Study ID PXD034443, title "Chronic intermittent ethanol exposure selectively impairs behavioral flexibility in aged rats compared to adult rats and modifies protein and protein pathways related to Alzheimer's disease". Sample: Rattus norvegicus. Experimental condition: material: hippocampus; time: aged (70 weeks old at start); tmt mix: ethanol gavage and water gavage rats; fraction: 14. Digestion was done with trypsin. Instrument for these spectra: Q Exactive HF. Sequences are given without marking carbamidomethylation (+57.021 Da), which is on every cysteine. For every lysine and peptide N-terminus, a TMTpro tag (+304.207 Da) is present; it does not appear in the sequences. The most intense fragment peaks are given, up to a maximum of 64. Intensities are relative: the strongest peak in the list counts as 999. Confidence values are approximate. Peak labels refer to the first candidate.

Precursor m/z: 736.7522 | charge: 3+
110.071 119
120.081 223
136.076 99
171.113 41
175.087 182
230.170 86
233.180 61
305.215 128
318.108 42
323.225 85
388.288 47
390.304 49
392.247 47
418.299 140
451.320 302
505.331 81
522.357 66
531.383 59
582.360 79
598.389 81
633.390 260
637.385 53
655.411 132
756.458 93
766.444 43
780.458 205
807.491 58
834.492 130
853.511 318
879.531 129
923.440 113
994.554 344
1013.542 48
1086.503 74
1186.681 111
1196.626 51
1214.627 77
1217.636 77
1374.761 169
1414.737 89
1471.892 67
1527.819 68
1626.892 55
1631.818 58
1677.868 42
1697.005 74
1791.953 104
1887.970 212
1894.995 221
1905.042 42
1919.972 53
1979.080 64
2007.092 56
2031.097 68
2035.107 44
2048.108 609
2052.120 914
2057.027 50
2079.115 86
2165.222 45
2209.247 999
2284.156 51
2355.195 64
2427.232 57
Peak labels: no assignments
First choice: no confident match
Observed mass: 2207.235 Da